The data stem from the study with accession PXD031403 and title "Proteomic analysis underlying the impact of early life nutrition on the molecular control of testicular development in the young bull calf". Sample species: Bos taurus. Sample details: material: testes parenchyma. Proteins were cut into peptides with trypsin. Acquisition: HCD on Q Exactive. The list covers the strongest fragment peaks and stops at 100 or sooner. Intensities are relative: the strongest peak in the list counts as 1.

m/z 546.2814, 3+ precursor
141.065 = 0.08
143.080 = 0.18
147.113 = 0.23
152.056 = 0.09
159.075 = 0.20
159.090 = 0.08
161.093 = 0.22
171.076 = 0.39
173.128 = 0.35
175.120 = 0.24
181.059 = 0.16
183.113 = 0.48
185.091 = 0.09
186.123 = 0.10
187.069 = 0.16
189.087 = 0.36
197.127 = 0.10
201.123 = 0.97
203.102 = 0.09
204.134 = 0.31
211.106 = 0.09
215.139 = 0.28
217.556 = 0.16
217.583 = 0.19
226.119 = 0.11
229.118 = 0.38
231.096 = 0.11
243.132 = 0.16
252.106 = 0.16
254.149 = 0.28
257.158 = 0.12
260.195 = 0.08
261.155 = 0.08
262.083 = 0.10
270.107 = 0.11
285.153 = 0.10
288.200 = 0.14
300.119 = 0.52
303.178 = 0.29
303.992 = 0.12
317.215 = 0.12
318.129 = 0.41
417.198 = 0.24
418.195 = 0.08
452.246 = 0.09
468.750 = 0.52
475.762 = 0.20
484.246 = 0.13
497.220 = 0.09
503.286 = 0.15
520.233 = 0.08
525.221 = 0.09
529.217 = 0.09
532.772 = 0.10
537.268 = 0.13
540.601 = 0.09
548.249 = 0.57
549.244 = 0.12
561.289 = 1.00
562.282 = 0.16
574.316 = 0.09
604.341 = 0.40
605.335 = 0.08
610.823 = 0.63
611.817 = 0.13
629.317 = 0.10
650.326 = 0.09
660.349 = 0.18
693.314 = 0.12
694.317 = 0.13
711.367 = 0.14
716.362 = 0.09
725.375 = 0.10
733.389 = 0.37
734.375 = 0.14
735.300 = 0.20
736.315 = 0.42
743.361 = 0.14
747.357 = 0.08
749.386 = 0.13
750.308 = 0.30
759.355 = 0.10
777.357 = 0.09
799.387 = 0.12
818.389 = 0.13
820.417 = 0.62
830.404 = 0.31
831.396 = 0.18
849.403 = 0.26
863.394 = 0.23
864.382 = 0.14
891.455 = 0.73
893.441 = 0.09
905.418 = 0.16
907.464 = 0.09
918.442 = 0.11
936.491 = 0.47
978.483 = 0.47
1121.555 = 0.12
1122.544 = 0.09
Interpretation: STEVVGGAPQHEQIGK
Confidence: firm
Competing matches: none
Modifications: none | Elemental formula: C69H113N21O25 | Precursor mass error: +0.4 ppm | Bond coverage: 11 of 15 | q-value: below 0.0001 | Neutral mass: 1635.822 Da | Residues whose order the peaks leave open: S1-T2, G7-A8, P9-Q10, E12-Q13
Annotated peaks: 147.113 (y1) | 161.093 (a2) | 171.076 (b2-H2O) | 186.123 (y2-H2O) | 189.087 (b2) | 204.134 (y2) | 226.119 (internal GAP) | 285.153 (internal VGGA) | 300.119 (b3-H2O) | 317.215 (y3) | 318.129 (b3) | 417.198 (b4) | 468.750 (y8^2+) | 532.772 (y10^2+) | 540.601 (parent-NH3^3+) | 561.289 (y11^2+) | 574.316 (y5) | 610.823 (y12^2+) | 660.349 (y13^2+) | 711.367 (y6) | 716.362 (y14-NH3^2+) | 936.491 (y8) | 1121.555 (y11)